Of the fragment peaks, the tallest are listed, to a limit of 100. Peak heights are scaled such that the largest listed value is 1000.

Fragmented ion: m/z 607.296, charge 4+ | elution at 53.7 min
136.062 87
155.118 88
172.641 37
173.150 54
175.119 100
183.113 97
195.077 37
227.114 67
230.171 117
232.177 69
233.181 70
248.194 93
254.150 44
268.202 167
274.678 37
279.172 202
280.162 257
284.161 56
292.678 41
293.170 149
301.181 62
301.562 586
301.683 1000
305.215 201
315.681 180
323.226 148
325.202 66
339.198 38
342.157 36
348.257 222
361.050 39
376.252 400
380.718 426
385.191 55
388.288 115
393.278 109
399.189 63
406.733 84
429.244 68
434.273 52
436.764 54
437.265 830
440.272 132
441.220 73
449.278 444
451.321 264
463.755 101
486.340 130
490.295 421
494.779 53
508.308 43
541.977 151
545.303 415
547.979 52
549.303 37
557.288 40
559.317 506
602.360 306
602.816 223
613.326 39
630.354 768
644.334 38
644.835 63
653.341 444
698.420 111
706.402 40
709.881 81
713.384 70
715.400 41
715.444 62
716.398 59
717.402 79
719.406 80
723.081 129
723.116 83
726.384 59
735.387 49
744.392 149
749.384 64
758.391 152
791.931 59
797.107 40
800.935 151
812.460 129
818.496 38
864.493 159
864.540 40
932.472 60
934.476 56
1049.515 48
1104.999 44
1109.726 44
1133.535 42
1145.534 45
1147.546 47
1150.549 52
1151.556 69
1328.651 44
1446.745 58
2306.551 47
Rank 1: [TMTpro]-ANS[Phospho]ALS[Phospho]LTDTDHERK[TMTpro]
Probability correct: 98%
Molecular formula: C83[13C]14H164N24[15N]4O39P2 | Calculated mass: 2425.1537 Da | Matched intensity: 37% | Bond coverage: 9 of 14 | Measured neutral mass: 2425.155 Da | Order not shown by the fragments: S3-S6, H12-R14
Identified fragments: cleaved tag at 305.215, a(1)+ at 348.257, b(1)+ at 376.252, y(4)++ at 437.265, y(1)+ at 451.321, b(2)+ at 490.295, y(5)++ at 494.779, y(6)++ at 545.303, b(3)-H3PO4+ at 559.317, y(7)++ at 602.816, b(4)-H3PO4+ at 630.354, y(8)-H2O++ at 644.334, y(8)++ at 653.341, y(9)++ at 709.881, y(10)-H3PO4++ at 744.392, y(11)-H3PO4++ at 800.935

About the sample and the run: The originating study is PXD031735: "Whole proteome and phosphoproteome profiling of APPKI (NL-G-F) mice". Sample origin: Mus musculus. Sample conditions: material: brain. The sample was digested using trypsin. Run on Q Exactive HF, fragmented with HCD.